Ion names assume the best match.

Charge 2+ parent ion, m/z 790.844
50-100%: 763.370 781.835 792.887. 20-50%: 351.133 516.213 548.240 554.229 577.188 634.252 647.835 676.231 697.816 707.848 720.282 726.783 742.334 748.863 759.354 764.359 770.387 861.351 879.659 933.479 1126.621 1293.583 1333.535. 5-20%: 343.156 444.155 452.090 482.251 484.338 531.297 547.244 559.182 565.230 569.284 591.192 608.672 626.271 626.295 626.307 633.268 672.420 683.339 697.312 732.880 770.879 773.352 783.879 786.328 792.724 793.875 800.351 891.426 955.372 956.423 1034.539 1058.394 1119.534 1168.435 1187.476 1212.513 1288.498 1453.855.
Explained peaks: none made
Best candidate: none found

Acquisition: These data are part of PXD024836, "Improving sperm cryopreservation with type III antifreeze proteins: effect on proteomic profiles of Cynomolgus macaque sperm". Conditions of this sample: organism: Macaca fascicularis; material: sperm. Protease used: trypsin. Recorded on timsTOF Pro.